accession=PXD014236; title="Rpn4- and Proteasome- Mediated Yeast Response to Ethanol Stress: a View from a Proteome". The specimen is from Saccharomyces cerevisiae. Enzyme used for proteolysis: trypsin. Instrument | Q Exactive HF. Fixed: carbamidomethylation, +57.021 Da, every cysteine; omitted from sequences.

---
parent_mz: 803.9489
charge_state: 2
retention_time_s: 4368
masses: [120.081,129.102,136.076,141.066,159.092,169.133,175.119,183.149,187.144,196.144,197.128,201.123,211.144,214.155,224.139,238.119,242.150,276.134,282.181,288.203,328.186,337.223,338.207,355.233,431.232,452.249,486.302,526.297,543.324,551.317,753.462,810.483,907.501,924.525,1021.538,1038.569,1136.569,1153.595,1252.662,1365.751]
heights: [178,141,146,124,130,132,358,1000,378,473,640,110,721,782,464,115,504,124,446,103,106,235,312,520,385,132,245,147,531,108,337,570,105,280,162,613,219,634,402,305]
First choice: QLLVDNNGPLGPTLR
How sure: very high, 99%
Lower-ranked matches: none found
Calculated mass: 1605.8839 Da; Precursor mass error: -0.4 ppm; Matched intensity: 73%; Bonds covered: 11 of 14; Neutral mass: 1605.883 Da; Peptide ends: one end was not made by the enzyme
Matched peaks:
- 175.119: y1
- 183.149: internal PL-CO
- 211.144: internal PL
- 214.155: a2
- 224.139: b2-H2O
- 242.150: b2
- 288.203: y2
- 328.186: internal LVD
- 337.223: b3-H2O
- 338.207: b3-NH3
- 355.233: b3
- 486.302: y4
- 526.297: y5-NH3
- 543.324: y5
- 551.317: b5-H2O
- 753.462: y7
- 810.483: y8
- 907.501: y9-NH3
- 924.525: y9
- 1021.538: y10-NH3
- 1038.569: y10
- 1136.569: y11-NH3
- 1153.595: y11
- 1252.662: y12
- 1365.751: y13